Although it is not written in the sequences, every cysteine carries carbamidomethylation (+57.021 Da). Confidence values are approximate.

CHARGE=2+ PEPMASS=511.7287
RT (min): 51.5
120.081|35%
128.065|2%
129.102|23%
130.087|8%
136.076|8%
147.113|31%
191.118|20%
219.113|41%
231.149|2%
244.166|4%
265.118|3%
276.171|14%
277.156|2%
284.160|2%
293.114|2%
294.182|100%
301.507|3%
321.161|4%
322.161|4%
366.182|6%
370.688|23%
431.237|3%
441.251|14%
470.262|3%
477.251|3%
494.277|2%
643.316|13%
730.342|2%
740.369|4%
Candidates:
1. YEEMPEPK [80%]
2. EYSEGYFK [5%]
The evidence is split between these peptides.
Measured neutral mass: 1021.443 Da
Interpreted peaks, assuming the first:
129.102  y1-H2O
130.087  y1-NH3
136.076  imm Y
147.113  y1
244.166  y2
265.118  a2
293.114  b2
470.262  y4
730.342  y6

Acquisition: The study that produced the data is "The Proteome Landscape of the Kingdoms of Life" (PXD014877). The sample: organism: Gallus gallus; fraction: high-pH fraction 7. Protein cleavage by trypsin. Peptides were fragmented with HCD and the spectra were recorded on Q Exactive.